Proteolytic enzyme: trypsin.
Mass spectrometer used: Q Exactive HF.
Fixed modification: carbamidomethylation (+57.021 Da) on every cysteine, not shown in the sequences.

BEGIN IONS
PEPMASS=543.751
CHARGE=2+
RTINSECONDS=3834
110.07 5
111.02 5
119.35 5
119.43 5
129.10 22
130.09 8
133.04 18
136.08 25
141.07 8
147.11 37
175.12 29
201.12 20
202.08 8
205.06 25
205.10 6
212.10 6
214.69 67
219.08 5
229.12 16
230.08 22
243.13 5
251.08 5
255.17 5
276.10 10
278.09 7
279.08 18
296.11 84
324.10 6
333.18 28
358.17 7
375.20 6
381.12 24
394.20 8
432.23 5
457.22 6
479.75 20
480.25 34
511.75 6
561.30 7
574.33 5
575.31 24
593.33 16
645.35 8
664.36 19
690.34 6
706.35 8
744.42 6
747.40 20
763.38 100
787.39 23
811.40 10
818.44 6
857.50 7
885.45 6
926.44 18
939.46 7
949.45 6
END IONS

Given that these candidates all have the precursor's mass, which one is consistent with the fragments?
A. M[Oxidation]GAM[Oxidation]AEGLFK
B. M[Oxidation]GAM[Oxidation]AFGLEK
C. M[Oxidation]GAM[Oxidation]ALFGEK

Answer: C
Matches (b and y ions) = 7 for A, 7 for B and 9 for C.

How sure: 99%
Ions assigned: 129.10 is y1-H2O | 130.09 is y1-NH3 | 141.07 is b2-CH4SO | 147.11 is y1 | 205.06 is b2 | 212.10 is b3-CH4SO | 276.10 is b3 | 333.18 is y3 | 480.25 is y4 | 511.75 is precursor-CH4SO^2 | 575.31 is y5-H2O | 593.33 is y5 | 664.36 is y6 | 747.40 is y7-CH4SO | 811.40 is y7 | 818.44 is y8-CH4SO | 939.46 is y9
Likely also present: CYGMSLAER (2+), giving 175.12 is y1 | 324.10 is b2 | 375.20 is y3 | 381.12 is b3 | 706.35 is y6 | 763.38 is y7 | 926.44 is y8